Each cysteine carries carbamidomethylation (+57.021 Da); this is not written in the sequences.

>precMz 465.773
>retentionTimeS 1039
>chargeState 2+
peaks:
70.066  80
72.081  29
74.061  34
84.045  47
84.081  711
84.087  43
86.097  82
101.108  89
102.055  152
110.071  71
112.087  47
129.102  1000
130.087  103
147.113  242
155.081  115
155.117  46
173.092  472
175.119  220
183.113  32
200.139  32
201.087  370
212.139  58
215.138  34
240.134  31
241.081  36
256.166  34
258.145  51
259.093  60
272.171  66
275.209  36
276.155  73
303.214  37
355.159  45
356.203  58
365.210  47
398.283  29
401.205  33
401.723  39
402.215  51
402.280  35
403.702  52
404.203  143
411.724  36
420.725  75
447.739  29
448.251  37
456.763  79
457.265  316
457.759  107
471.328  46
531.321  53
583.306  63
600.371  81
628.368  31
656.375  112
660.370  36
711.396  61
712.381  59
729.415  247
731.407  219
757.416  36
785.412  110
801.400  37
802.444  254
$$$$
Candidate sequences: {"KAAEEVKR": 0.99}
Formula: C39H71N13O13; Calculated monoisotopic mass: 929.5294 Da; Intensity explained: 35%; Bond coverage: 7 of 7; Protein: Protein C-mannosyl-transferase DPY19L1 (DPY19L1, Q2PZI1); Residues: 595-602; Residues the ladder does not order: none
Identified fragments: imm V (72.081) | imm E-H2O (84.045) | imm K-NH3 (84.081) | a1 (101.108) | imm E (102.055) | imm R-NH3 (112.087) | y1 (175.119) | b2-NH3 (183.113) | b2 (200.139) | y2 (303.214) | y7++ (401.723) | y3 (402.280) | prec-H2O++ (456.763) | prec-NH3++ (457.265) | y4 (531.321) | y5 (660.370) | y6 (731.407) | y7-NH3 (785.412) | y7 (802.444)

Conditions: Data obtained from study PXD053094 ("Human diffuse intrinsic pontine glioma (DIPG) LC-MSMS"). This sample is of Homo sapiens origin. The study examines how H3.3K27M oncohistones drive CREB5/ID1 expression to sustain stem-like states in diffuse intrinsic pontine glioma cells, and how CREB5 cooperates with BRG1. Flag-tag immunoprecipitation coupled with mass spectrometry was used to identify interaction partners of a Flag-tagged bait, compared with an empty-vector control. Sample details: material: anti-Flag immunoprecipitate from whole-cell lysate; extract: Flag affinity pull-down, SDS-PAGE gel bands. Cleaved with trypsin. Note that the data were acquired on Q Exactive HF with HCD fragmentation.